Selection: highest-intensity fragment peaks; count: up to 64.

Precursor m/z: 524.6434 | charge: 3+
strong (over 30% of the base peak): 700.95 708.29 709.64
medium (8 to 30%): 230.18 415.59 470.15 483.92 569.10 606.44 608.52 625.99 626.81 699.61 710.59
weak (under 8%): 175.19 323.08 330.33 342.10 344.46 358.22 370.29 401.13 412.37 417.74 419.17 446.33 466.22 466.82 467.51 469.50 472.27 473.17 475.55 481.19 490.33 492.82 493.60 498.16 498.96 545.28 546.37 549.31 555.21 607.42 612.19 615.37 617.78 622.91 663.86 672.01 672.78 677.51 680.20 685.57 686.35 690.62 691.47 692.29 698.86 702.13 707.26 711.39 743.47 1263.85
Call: [TMT6plex]-QK[TMT6plex]NHGINFR
Confidence: 99%
Modifications: a TMT 6/10/11-plex tag on the N-terminus and a TMT 6/10/11-plex tag on K2
Calculated mass: 1570.9098 Da
Precursor mass error: -0.9 ppm
Intensity explained: 19%
Cleavages seen: 6 of 8
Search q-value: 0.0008
Measured neutral mass: 1570.908 Da
Order taken from the database: Q1-N3
Assigned peaks: b4++ = 483.92 | b8++ = 699.61 | b7++ = 625.99 | y5 = 606.44 | b3++ = 415.59 | b6++ = 569.10 | y5 13C = 607.42 | y4 = 549.31 | y6 = 743.47 | y1 = 175.19 | a1 = 330.33 | y3-NH3 = 419.17

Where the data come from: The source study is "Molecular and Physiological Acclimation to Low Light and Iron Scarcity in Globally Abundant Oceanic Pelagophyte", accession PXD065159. Organism(s): Pelagomonas calceolata. Experimental condition: strain: CCMP1756; material: cells; medium: Aquil synthetic seawater; mixed conditions: iron replete, deplete and resupply at high and low light, day and night, plus pooled reference; fraction: 9. The peptides come from proteins digested with trypsin. Tandem mass spectra were obtained on LTQ Orbitrap Velos by means of CID fragmentation. Fragments were measured at unit resolution, so match them within 0.5 m/z.